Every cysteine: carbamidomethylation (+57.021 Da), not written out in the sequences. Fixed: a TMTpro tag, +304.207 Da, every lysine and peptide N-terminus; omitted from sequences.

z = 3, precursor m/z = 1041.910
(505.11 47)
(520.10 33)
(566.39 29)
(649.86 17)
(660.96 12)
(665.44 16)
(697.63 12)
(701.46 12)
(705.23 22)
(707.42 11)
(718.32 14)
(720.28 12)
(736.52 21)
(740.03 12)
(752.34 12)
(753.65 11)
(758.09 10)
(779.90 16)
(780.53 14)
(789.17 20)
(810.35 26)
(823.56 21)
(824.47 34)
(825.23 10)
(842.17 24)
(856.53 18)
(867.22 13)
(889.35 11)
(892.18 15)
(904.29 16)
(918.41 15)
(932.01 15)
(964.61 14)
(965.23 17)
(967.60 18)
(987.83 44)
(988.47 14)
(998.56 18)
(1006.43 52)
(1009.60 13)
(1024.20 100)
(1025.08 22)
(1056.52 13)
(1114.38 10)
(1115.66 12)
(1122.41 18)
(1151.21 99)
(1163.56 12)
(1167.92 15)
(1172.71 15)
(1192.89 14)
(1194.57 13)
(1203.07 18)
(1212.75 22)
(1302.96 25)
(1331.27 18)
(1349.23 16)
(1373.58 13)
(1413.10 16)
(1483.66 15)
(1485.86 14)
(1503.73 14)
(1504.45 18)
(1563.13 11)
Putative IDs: {"GVPQIEVTFDIDAN[+0.9840]GILNVSAVDK": "70%", "GVPQIEVTFDIDANGILN[+0.9840]VSAVDK": "15%"}
The doubt is over which residue is modified.
Protein match: Heat shock cognate 71 kDa protein (HSPA8, P11142)
Protein positions: 470-493
Measured neutral mass: 3122.708 Da
Assigned peaks for the leading candidate: 566.39 = y2; 665.44 = y3; 736.52 = y4; 823.56 = y5; 753.65 = y12^2; 998.56 = y16^2; 1163.56 = y19^2; 1503.73 = b11; 987.83 = b16^2; 1151.21 = b19^2; 1194.57 = b20^2; 1009.60 = b7-H2O; 1485.86 = b11-H2O

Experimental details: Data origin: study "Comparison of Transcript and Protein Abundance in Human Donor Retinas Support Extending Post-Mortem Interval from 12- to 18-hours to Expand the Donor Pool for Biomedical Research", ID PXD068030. The sample derives from Homo sapiens. Conditions of this sample: material: retina (macular punch inferior to fovea); mixed in multiplex: post-mortem interval 12 h and 18 h, 7 donors; fraction: high pH fraction 33% acetonitrile. The digest was prepared with trypsin. Run on Orbitrap Eclipse, fragmented with CID. Fragment masses are of low resolution, good to about 0.5 m/z.